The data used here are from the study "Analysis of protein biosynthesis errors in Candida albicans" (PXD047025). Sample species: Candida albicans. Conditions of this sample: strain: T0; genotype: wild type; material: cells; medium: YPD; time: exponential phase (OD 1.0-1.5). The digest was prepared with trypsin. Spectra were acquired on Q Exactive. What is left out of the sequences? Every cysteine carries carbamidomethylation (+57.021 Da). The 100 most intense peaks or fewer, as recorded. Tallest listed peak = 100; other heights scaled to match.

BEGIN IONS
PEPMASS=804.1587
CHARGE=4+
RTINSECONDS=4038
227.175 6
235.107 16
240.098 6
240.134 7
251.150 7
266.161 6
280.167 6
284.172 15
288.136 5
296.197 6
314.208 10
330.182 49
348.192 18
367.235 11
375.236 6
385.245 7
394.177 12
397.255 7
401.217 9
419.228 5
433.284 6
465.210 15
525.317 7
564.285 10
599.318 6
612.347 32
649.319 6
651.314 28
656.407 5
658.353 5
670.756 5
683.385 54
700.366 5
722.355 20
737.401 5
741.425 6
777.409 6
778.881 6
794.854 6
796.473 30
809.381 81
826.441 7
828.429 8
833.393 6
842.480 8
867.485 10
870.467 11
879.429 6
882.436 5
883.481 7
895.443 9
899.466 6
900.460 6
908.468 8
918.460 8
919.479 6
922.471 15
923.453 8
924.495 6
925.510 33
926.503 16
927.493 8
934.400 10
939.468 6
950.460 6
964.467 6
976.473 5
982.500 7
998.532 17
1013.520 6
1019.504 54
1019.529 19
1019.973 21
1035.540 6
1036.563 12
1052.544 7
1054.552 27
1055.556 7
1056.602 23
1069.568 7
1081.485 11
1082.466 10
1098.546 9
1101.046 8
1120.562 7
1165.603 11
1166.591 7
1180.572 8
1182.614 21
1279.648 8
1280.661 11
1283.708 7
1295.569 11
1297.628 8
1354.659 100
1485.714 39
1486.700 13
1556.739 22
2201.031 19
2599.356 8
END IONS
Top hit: FSLLAVTNNKLEQAQAMGDQEEIASQLHK (prob. 99%)
Formula: C138H225N39O47S
Theoretical neutral mass: 3212.6136 Da
Bonds covered: 16 of 28
Protein match: Ubiquitin carboxyl-terminal hydrolase (YUH2, A0A1D8PNY8)
Protein's organism: Candida albicans
Stretches of unproven order: F1-S2, A5-Q15, H28-K29
Fragment matches:
y12	1354.659
y6	683.385
b3-H2O	330.182
y13	1485.714
y8	925.510
y5	612.347
y7	796.473
y9	1054.552
y14	1556.739
y10	1182.614
b3	348.192
b2	235.107
y2	284.172
internal SLL	314.208
y11	1297.628
y25+++	918.460
y9 M+1	1055.556
y4	525.317
internal SLLA	385.245
internal LH	251.150
y3	397.255
y11++	649.319
internal SLL-H2O	296.197
y14++	778.881
internal LL	227.175
y7+++	266.161